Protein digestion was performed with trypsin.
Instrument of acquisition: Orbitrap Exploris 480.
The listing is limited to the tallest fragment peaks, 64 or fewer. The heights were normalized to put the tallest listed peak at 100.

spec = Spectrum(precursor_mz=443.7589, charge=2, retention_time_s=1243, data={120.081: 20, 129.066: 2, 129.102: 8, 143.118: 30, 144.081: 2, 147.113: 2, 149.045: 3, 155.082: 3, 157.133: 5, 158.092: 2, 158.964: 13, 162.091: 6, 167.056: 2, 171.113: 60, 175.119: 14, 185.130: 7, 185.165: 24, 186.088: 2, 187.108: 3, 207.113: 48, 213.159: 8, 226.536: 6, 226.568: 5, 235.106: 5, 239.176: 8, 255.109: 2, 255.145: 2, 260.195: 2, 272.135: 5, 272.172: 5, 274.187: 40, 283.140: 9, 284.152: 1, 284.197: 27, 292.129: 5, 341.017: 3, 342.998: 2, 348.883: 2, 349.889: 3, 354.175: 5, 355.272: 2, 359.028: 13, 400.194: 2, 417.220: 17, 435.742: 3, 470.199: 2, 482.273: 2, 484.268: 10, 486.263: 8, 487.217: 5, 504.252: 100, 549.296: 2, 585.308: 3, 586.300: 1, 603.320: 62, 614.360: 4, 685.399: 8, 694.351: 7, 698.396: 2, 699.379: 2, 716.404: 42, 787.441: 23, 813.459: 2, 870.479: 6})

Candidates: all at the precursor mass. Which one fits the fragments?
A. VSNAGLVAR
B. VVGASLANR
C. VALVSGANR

C. Count of matched b and y ions: 3 for A, 2 for B and 8 for C.

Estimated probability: 99%
Marked peaks: 175.119 = y(1), 417.220 = y(4), 504.252 = y(5), 603.320 = y(6), 716.404 = y(7), 787.441 = y(8), 171.113 = b(2), 284.197 = b(3), 158.092 = y(1)-17, 272.135 = y(2)-17, 400.194 = y(4)-17, 585.308 = y(6)-18, 698.396 = y(7)-18, 699.379 = y(7)-17, 143.118 = a(2), 129.066 = int. GA, 157.133 = int. AL-28, 185.130 = int. AL, 185.165 = int. LV-28, 186.088 = int. AN, 187.108 = int. VS, 213.159 = int. LV
Likely also present: SFGAPGQAKPDVR, 3+, precursor 443.90. Ions: 235.106 = b(2), 274.187 = y(2), 292.129 = b(3), 614.360 = y(5), 685.399 = y(6), 813.459 = y(7), 870.479 = y(8)